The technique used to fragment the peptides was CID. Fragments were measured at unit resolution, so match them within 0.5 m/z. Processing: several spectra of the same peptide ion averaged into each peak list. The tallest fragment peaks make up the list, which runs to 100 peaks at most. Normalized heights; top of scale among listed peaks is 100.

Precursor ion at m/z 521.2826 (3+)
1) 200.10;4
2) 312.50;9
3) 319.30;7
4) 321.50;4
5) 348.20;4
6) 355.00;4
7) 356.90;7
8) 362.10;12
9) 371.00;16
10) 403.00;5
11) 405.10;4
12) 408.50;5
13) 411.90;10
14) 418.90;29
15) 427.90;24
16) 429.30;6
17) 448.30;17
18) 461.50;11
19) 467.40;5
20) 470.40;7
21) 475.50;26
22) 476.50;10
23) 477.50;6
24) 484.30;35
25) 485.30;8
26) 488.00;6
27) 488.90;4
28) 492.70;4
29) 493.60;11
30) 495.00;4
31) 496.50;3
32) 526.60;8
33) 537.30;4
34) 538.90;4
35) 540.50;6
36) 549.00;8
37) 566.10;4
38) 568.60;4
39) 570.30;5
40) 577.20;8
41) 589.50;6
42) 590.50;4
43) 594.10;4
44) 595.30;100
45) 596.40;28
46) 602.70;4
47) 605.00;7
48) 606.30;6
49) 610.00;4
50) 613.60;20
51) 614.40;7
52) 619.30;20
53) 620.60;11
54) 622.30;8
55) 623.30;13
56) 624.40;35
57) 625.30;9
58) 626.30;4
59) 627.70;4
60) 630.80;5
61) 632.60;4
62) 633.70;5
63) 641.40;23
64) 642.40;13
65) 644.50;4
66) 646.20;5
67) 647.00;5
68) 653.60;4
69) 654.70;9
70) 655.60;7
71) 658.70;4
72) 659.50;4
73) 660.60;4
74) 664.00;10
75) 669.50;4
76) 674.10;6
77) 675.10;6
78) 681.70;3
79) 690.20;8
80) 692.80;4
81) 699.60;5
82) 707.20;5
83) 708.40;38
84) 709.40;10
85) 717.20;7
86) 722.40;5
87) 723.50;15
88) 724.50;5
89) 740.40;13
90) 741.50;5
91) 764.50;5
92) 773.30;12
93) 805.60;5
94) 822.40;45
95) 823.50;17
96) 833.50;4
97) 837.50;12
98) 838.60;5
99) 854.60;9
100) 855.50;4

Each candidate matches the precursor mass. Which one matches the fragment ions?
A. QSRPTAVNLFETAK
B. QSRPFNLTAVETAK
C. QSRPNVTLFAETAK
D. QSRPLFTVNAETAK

A - QSRPTAVNLFETAK. b and y ions with a match: 20 for A, 6 for B, 6 for C and 8 for D.

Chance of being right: 99%
Peaks accounted for:
m/z 371.00: b7^2+
m/z 411.90: y7^2+
m/z 418.90: b8-18^2+
m/z 427.90: b8^2+
m/z 448.30: y4
m/z 461.50: y8^2+
m/z 475.50: b9-18^2+
m/z 484.30: b9^2+
m/z 570.30: b5
m/z 595.30: y5
m/z 596.40: y5 M+1
m/z 622.30: b11^2+
m/z 623.30: b6-18
m/z 624.40: b6-17
m/z 625.30: b6-17 M+1
m/z 641.40: b6
m/z 664.00: b12-18^2+
m/z 708.40: y6
m/z 709.40: y6 M+1
m/z 740.40: b7
m/z 741.50: b7 M+1
m/z 822.40: y7
m/z 823.50: y7 M+1